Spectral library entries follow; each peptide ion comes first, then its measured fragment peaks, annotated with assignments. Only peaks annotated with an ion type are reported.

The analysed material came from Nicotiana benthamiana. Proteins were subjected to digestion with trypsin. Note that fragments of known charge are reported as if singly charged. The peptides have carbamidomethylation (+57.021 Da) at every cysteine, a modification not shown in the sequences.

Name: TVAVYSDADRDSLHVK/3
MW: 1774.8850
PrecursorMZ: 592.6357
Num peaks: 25
110.072 22 imm. H
112.087 1 imm. R-NH3
129.102 11 y1-H2O+
130.086 3 y1-NH3+
136.076 9 imm. Y
143.118 8 internal VA-CO
147.113 5 y1+
171.113 3 internal VA
173.129 100 a2+
201.124 35 b2+
237.135 1 internal HV
246.181 7 y2+
272.161 15 b3+
341.182 2 y6-NH3++
371.229 1 b4+
383.240 5 y3+
520.779 2 y9++
583.357 3 y5+
694.329 1 y12-H2O++
854.485 2 y7+
1193.545 12 b11+
1242.608 4 y11+
1405.673 11 y12+
1504.741 8 y13+
1575.778 42 y14+
Confidence: 0.99

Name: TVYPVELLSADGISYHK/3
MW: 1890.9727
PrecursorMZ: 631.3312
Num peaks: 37
110.072 6 imm. H
129.102 5 y1-H2O+
136.076 38 imm. Y
147.113 3 y1+
169.134 15 internal PV-CO
173.128 100 a2+
197.128 12 internal PV
201.123 44 b2+
229.118 3 internal VE
233.128 5 internal YP-CO
243.134 2 internal EL
261.123 7 internal YP
266.161 3 y2-H2O+
284.172 10 y2+
326.171 20 internal PVE
342.203 2 internal VEL
360.192 4 internal VYP
364.187 2 b3+
439.255 20 internal PVEL
447.235 3 y3+
489.235 7 y9++
534.267 16 y4+
552.340 6 internal PVELL
602.318 7 y11++
704.373 14 y6+
784.423 4 b7-H2O+
819.400 13 y7+
890.437 11 y8+
959.460 2 y9-H2O+
977.469 36 y9+
1090.553 19 y10+
1203.638 10 y11+
1314.669 2 y12-H2O+
1332.682 9 y12+
1431.747 4 y13+
1528.801 8 y14+
1691.866 9 y15+
Confidence: 0.99

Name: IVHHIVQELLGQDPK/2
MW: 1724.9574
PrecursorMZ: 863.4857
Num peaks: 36
101.071 4 imm. Q
110.072 25 imm. H
129.102 15 y1-H2O+
130.086 6 y1-NH3+
147.113 12 y1+
185.165 3 a2+
226.155 11 y2-H2O+
228.134 3 internal VQ
244.166 100 y2+
251.150 3 internal HI
275.125 9 internal HH
332.208 4 b3-H2O+
350.219 40 b3+
359.192 4 y3+
459.283 12 a4+
487.278 23 b4+
544.273 13 y5+
572.368 3 a5+
600.362 20 b5+
657.357 6 y6+
699.431 9 b6+
770.441 4 y7+
827.490 4 b7+
899.484 6 y8+
956.532 12 b8+
1010.516 3 y9-NH3+
1027.544 6 y9+
1069.616 12 b9+
1126.612 29 y10+
1182.701 9 b10+
1239.695 24 y11+
1367.779 4 b12+
1376.755 32 y12+
1482.808 42 b13+
1513.814 28 y13+
1725.964 54 p+
Confidence: 0.99

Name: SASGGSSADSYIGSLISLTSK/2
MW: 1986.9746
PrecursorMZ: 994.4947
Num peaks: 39
129.102 10 y1-H2O+
131.082 6 a2+
136.076 8 imm. Y
145.061 5 internal SG
147.113 9 y1+
159.076 14 b2+
187.144 6 internal LT-CO
202.082 10 internal SGG
215.139 5 internal LT
228.098 6 b3-H2O+
234.145 19 y2+
273.119 5 internal ASGG
285.119 5 b4-H2O+
289.114 6 internal SGGS
335.192 34 y3+
342.141 10 b5-H2O+
360.152 7 b5+
429.173 15 b6-H2O+
447.184 6 b6+
448.277 15 y4+
516.205 5 b7-H2O+
535.309 64 y5+
587.242 8 b8-H2O+
605.254 4 b8+
648.393 32 y6+
702.270 3 b9-H2O+
720.280 5 b9+
761.476 12 y7+
848.509 17 y8+
905.530 100 y9+
952.365 9 b11-H2O+
1018.615 45 y10+
1181.678 28 y11+
1268.711 30 y12+
1322.589 5 b15-H2O+
1383.736 48 y13+
1454.775 19 y14+
1541.805 16 y15+
1628.835 7 y16+
Confidence: 0.99